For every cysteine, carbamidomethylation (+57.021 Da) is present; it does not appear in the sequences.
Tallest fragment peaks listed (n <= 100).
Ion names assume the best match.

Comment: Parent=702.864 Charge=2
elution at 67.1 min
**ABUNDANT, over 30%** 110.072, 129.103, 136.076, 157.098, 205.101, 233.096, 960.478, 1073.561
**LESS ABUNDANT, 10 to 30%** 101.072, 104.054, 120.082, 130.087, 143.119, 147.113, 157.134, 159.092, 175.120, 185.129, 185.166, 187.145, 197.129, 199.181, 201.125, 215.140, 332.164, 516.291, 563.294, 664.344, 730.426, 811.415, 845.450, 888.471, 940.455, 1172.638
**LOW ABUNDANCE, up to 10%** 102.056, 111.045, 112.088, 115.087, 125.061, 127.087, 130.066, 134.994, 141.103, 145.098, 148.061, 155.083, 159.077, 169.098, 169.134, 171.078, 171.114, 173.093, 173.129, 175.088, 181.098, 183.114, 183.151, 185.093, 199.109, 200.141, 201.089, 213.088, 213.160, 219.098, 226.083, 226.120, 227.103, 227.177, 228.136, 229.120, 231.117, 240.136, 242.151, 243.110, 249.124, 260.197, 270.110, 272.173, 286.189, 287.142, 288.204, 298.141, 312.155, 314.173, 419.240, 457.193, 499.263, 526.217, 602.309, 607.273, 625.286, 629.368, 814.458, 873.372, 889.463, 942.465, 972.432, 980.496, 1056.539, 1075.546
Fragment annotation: 104.054: immonium M, 112.088: immonium R-NH3, 175.120: y_1, 205.101: a_2, 233.096: b_2, 288.204: y_2, 332.164: b_3, 499.263: y_4-NH3, 516.291: y_4, 730.426: y_6, 845.450: y_7, 942.465: y_8-H2O, 960.478: y_8, 1056.539: y_9-NH3, 1073.561: y_9, 1172.638: y_10
Potential peptides:
1. TMVIDDTINNIR, confident
Modifications: none; Chemical formula: C58H101N17O21S; Intensity explained: 34%; Residues whose order the peaks leave open: T1-M2, T7-I8

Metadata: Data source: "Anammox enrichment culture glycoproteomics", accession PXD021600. The study's record names Candidatus Kuenenia stuttgartensis and Candidatus Brocadia sapporoensis. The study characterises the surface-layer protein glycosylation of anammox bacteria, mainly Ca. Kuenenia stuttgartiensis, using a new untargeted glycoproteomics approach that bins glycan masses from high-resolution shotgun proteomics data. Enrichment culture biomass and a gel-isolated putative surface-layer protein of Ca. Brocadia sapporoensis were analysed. Digest: trypsin. Fragment spectra were generated by HCD and measured on Q Exactive.